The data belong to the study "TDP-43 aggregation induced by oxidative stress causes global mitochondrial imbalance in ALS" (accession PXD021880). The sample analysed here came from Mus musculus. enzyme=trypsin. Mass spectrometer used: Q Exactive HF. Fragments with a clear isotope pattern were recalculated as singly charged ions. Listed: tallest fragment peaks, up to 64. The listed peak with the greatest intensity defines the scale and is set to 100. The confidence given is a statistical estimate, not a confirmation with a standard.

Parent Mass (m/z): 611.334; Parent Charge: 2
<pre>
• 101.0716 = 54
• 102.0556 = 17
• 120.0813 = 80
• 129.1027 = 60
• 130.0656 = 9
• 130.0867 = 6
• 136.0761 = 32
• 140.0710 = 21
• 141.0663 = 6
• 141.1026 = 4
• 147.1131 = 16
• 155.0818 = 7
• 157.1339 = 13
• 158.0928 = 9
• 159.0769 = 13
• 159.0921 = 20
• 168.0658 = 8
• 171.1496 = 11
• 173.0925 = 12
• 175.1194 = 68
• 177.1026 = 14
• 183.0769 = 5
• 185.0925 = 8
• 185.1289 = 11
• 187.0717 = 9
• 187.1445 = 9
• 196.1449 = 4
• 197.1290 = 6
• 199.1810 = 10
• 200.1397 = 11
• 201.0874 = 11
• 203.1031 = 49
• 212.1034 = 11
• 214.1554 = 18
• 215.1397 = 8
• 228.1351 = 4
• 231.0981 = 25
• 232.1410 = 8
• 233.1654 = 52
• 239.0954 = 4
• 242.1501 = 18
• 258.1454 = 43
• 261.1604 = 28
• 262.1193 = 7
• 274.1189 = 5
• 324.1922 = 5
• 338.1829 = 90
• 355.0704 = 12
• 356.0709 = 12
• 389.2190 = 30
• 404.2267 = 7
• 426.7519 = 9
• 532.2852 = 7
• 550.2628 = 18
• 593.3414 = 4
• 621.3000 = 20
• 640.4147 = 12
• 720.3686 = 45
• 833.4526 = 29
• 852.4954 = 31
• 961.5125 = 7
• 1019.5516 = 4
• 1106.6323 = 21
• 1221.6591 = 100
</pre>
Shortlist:
1. FLQIVAPDYR [confident, 99%]
PTMs: none; Molecular formula: C58H88N14O15; Intensity explained: 51%; Backbone bonds with an ion: 7 of 9; Source protein: Zinc finger BED domain-containing protein 6 (Zbed6, D2EAC2); Protein positions: 439-448; Organism: Mus musculus; Stretches of unproven order: F1-L2, P7-D8
Assigned peaks:
y1 +R: 175.1194
y2 +Y: 338.1829
y4 +PD: 550.2628
y5 +A: 621.3000
y6 +V: 720.3686
y7 +I: 833.4526
y8 +Q: 961.5125
b2 +FL: 261.1604
b3 +Q: 389.2190
y1-NH3: 158.0928
a2: 233.1654
precursor: 1221.6591
Q immonium: 101.0716
F immonium: 120.0813
Y immonium: 136.0761